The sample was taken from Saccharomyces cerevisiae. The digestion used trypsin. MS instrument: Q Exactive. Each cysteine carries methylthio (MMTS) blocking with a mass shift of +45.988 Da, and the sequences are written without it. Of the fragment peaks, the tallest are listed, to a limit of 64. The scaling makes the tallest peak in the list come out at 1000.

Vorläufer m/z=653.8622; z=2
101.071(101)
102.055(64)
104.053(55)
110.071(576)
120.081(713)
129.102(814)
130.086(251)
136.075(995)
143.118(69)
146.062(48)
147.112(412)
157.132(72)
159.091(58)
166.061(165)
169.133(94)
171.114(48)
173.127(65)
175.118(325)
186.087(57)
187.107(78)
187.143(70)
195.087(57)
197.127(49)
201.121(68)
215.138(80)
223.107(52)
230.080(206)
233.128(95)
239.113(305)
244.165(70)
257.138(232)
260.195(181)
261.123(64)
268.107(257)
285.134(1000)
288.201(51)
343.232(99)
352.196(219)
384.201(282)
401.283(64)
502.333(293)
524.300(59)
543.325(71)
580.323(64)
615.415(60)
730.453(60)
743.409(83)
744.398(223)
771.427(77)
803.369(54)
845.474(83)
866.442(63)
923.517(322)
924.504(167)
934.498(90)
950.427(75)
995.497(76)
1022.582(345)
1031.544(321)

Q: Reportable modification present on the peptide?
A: None to report.

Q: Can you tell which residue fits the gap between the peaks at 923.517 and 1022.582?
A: Spacing 99.065 -> valine (V), residue mass 99.068.

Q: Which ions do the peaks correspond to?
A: 147.112 y1, 260.195 y2, 524.300 y4, 923.517 y8, 1022.582 y9, 580.323 y10++, 285.134 b2, 384.201 b3, 129.102 y1-H2O, 130.086 y1-NH3, 866.442 b8-H2O, 257.138 a2, 186.087 int(GQ), 187.143 int(TL-CO), 197.127 int(TL-H2O), 215.138 int(TL), 101.071 Imm-Q, 110.071 Imm-H, 120.081 Imm-F, 136.075 Imm-Y

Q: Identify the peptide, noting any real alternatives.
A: FHVGQTLTYLK, 0.99

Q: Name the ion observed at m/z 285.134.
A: Peak at m/z 285.134, assigned b2: the first 2 residues (FH), charge 1+.

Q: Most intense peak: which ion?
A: m/z: 285.134 | Ion: b2 | Description: the first 2 residues (FH), charge 1+

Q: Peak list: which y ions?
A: y1, y2, y4, y8, y9 and y10.

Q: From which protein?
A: Dol-P-Glc:Glc(2)Man(9)GlcNAc(2)-PP-Dol alpha-1,2-glucosyltransferase (DIE2, P50076), residues 75 to 85.